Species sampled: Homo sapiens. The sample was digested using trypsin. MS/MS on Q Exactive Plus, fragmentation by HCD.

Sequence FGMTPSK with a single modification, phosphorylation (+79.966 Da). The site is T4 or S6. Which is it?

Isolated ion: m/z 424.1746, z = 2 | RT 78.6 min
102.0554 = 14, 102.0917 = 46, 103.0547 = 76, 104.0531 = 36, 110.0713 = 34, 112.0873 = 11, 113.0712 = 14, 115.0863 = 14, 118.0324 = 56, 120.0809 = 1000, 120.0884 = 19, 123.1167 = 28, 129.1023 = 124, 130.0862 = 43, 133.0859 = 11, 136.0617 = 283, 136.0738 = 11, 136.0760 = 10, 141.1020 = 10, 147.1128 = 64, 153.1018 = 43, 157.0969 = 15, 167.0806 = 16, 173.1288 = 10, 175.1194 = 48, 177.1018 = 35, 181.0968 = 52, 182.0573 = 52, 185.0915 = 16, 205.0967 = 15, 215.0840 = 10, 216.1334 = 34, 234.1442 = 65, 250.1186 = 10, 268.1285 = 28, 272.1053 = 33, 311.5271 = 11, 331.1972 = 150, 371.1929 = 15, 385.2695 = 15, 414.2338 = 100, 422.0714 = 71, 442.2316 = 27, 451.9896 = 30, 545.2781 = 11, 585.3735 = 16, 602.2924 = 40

The evidence from y2 at 234.1442 and y3 at 331.1972 fits T4 and not S6. The residue carrying it is T4: FGMT[Phospho]PSK.

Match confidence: 99%
Peak annotations: 104.0531 -> imm. M, 120.0809 -> imm. F, 129.1023 -> y1-18, 130.0862 -> y1-17, 147.1128 -> y1, 157.0969 -> int PS-28, 167.0806 -> int PS-18, 177.1018 -> a2, 185.0915 -> int PS, 205.0967 -> b2, 216.1334 -> y2-18, 234.1442 -> y2, 331.1972 -> y3, 414.2338 -> y4-98, 545.2781 -> y5-98, 602.2924 -> y6-98